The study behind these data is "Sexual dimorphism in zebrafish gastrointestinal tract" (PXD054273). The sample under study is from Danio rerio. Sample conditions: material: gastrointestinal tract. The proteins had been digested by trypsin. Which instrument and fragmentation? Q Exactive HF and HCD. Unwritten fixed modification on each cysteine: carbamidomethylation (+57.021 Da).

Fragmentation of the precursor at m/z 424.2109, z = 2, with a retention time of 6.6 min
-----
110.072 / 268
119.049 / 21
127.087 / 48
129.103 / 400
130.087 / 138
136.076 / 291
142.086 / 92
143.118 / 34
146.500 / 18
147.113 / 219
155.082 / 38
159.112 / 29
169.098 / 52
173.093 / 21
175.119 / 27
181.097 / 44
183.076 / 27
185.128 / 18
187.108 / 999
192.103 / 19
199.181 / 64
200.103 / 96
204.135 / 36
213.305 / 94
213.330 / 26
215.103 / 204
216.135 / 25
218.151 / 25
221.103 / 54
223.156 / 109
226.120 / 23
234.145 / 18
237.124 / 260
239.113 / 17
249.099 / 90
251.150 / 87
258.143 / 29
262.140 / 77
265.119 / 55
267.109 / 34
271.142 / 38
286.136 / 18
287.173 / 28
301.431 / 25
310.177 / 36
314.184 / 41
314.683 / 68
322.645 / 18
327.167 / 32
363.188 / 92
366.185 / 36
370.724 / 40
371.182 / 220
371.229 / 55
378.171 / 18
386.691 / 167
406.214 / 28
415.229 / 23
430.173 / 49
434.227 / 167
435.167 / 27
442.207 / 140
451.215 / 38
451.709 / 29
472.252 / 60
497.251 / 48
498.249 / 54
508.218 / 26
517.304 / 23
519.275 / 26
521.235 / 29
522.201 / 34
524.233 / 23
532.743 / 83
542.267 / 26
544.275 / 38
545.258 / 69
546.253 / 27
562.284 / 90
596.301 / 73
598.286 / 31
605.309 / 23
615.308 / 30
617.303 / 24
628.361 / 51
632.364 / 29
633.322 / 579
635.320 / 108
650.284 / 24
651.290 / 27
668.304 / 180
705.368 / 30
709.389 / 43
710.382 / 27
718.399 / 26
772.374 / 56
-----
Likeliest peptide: DVAQATDK
How sure: 99%
Next best: -
Share of listed intensity explained: 41%; Bonds covered: 6 of 7; From protein: IgGFc-binding protein (si:dkey-65b12.6, A0A8M6YYG1); Order taken from the database: D1-V2
Interpreted peaks: 147.11 = y1; 262.14 = y2; 363.19 = y3; 434.23 = y4; 562.28 = y5; 633.32 = y6; 215.10 = b2; 129.10 = y1-H2O; 130.09 = y1-NH3; 544.28 = y5-H2O; 545.26 = y5-NH3; 615.31 = y6-H2O; 187.11 = a2; 258.14 = a3; 271.14 = int AQA